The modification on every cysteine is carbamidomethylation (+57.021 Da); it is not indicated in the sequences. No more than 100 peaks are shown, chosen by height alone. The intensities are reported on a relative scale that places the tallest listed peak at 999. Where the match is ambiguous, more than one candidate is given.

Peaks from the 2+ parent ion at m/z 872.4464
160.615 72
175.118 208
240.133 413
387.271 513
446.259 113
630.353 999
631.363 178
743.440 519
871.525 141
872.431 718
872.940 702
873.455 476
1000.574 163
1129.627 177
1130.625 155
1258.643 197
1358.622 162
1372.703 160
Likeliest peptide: GSLNNEEEKIGADIVR (near certain)
Mods: none
Elemental formula: C72H122N22O28
Theoretical neutral mass: 1742.8799 Da
Cleavages seen: 7 of 15
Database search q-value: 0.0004
Precursor neutral mass: 1742.878 Da
Interpreted peaks: 630.35 = y6 | 743.44 = y7 | 387.27 = y3 | 240.13 = b3-H2O | 175.12 = y1 | 1129.63 = y10 | 1000.57 = y9 | 1372.70 = y12 | 1130.63 = y10 isotope

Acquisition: Sample conditions: organism: Trichodesmium; material: colonies of mixed morphology; setting: open ocean surface, subtropical Atlantic; extract: SDS protein extract, tryptic digest. Proteins were digested with trypsin. Data were collected on Q Exactive HF.